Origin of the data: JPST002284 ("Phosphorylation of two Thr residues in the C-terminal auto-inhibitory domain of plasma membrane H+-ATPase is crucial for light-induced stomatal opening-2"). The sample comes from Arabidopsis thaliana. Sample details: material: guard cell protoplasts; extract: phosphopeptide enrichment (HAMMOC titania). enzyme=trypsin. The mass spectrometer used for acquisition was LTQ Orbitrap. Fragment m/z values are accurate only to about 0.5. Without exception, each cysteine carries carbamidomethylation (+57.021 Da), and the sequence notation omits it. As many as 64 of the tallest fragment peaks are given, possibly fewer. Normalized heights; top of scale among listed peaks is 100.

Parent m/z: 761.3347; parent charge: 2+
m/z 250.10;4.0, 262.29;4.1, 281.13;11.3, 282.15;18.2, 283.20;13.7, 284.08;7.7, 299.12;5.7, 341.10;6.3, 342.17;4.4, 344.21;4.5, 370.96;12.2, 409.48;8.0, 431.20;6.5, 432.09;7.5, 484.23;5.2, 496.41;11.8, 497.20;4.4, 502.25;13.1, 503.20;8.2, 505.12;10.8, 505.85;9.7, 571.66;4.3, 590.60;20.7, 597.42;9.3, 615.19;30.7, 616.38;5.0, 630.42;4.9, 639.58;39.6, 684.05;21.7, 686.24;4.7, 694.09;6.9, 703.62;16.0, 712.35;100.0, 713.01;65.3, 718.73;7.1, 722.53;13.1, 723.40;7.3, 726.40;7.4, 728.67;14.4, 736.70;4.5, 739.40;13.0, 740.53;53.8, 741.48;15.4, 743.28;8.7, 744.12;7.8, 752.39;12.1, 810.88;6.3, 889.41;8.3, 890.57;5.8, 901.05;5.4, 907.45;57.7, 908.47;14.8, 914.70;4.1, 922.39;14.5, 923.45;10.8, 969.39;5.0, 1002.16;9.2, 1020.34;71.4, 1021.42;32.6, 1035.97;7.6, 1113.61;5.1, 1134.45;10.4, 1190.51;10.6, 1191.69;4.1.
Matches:
1. DESGILS[Phospho]PFSFSR 99%
Molecular formula: C64H97N16O25P
Calculated monoisotopic mass: 1520.6548 Da
Explained intensity: 60%
Bonds covered: 8 of 12
Peak labels: 262.29 y2, 370.96 y6²⁺ or b4-H2O, 409.48 y3, 484.23 b5-H2O, 496.41 y4, 502.25 b5, 590.60 y11-H3PO4²⁺, 597.42 b6-H2O, 615.19 b6, 616.38 b6 isotope, 639.58 y11²⁺, 712.35 precursor-H3PO4²⁺, 740.53 y6, 741.48 y6 isotope, 752.39 precursor-H2O²⁺, 889.41 y7-H2O, 890.57 y7-H2O isotope, 907.45 y7, 908.47 y7 isotope, 922.39 y8-H3PO4, 923.45 y8-H3PO4 isotope, 1020.34 y8, 1021.42 y8 isotope, 1113.61 b10, 1190.51 y10, 1191.69 y10 isotope